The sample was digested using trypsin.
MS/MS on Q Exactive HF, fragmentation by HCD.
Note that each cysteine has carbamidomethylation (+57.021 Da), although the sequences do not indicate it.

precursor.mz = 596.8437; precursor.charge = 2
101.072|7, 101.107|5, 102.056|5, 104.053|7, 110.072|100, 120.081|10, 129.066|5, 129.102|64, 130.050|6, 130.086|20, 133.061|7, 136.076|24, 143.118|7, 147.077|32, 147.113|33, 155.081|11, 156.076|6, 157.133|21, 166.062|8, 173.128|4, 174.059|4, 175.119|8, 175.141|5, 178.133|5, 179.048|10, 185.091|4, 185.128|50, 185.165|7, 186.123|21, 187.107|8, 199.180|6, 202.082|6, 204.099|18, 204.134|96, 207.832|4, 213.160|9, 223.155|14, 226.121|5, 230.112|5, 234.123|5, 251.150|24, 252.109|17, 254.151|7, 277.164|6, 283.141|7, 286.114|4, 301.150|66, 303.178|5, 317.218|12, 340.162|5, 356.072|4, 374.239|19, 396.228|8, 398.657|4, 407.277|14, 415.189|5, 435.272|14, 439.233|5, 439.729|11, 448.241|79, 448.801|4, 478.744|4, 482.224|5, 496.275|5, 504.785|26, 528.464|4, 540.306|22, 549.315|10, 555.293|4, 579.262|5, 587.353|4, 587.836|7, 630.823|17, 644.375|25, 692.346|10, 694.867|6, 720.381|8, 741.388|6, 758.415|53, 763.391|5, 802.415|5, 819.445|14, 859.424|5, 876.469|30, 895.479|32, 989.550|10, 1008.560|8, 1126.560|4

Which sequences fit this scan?
  IALHNGGGVGIGK, probability 99%

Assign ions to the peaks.
110.072 [imm(H)]; 204.134 [y2]; 448.241 [y10^2+]; 129.102 [y1-H2O]; 758.415 [y9]; 185.128 [b2]; 147.113 [y1]; 895.479 [y10]; 876.469 [b10]; 504.785 [y11^2+]; 644.375 [y8]; 251.150 [int. LH]; 540.306 [y12^2+]; 186.123 [y2-H2O]; 157.133 [a2]; 130.086 [y1-NH3]; 374.239 [y4]; 252.109 [int. HN]; 435.272 [b4]; 223.155 [int. LH-CO]; 407.277 [a4]; 819.445 [b9]; 317.218 [y3]; 439.729 [y10-NH3^2+]; 549.315 [b5]; 989.550 [b11]; 187.107 [y2-NH3]; 1008.560 [y11]; 720.381 [b8]; 587.836 [prec-H2O^2+]; 741.388 [y9-NH3]; 496.275 [y11-NH3^2+]; 802.415 [b9-NH3]; 101.107 [imm(K)]; 587.353 [y7]; 286.114 [int. NGGG]

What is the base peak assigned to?
At m/z 110.072: imm(H), corresponding to the immonium ion of histidine.

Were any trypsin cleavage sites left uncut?
None.